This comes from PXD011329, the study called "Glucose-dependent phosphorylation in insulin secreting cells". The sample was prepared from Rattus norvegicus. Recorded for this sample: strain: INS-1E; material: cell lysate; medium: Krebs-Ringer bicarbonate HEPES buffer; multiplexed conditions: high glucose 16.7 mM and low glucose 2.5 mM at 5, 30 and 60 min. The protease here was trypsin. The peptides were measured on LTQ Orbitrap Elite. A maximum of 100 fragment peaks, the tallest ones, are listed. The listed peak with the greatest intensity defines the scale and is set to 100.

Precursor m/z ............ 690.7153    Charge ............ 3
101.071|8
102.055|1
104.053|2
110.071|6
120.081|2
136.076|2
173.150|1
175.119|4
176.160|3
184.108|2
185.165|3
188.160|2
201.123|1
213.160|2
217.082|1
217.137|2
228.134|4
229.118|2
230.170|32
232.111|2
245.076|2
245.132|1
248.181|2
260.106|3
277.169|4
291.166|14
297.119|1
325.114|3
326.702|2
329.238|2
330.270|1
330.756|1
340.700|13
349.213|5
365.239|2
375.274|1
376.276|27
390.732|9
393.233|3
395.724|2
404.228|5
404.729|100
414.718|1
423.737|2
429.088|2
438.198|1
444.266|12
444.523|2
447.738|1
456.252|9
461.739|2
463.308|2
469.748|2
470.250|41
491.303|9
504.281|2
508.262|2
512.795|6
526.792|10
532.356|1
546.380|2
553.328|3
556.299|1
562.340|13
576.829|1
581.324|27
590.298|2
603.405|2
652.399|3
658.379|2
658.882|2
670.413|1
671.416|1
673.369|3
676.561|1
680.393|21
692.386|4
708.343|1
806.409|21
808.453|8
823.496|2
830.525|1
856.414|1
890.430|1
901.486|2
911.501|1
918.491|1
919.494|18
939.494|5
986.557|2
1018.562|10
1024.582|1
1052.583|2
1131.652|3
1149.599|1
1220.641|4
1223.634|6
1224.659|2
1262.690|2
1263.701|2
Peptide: [+229.1629]-VDHVQMIVLDEADK[+229.1629] (prob. 0.99)
Modified residues: a TMT 6/10/11-plex tag on the N-terminus and a TMT 6/10/11-plex tag on K14; Elemental formula: C85[13C]8H154N20[15N]2O28S; Theoretical neutral mass: 2069.1233 Da; Precursor mass error: +0.4 ppm; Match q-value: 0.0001; From protein: Probable ATP-dependent RNA helicase DDX6 (Ddx6, D3ZD73); Location: 237-250; Organism: Rattus norvegicus; Precursor neutral mass: 2069.124 Da; Residues the ladder does not order: D10-E11
Fragment matches: [(101.071, "Q immonium"), (102.055, "E immonium"), (104.053, "M immonium"), (110.071, "H immonium"), (185.165, "int(IV-CO)"), (201.123, "int(LD-CO)"), (213.160, "int(IV)"), (217.082, "int(DE-CO)"), (217.137, "int(MI-CO)"), (228.134, "int(VQ)"), (229.118, "int(LD)"), (230.170, "whole tag"), (232.111, "int(QM-CO)"), (245.076, "int(DE)"), (245.132, "int(MI)"), (260.106, "int(QM)"), (291.166, "b3^2+"), (329.238, "b1"), (340.700, "b4^2+"), (376.276, "y1"), (395.724, "b5-H2O^2+"), (404.729, "b5^2+"), (444.266, "b2"), (461.739, "b6-NH3^2+"), (470.250, "b6^2+"), (491.303, "y2"), (526.792, "b7^2+"), (553.328, "a3"), (562.340, "y3"), (581.324, "b3"), (652.399, "a4"), (673.369, "y4-H2O"), (680.393, "b4"), (806.409, "y5"), (808.453, "b5"), (901.486, "y6-H2O"), (911.501, "a6"), (919.494, "y6"), (939.494, "b6"), (1018.562, "y7"), (1024.582, "a7"), (1052.583, "b7"), (1131.652, "y8"), (1262.690, "y9"), (1263.701, "y9 isotope")]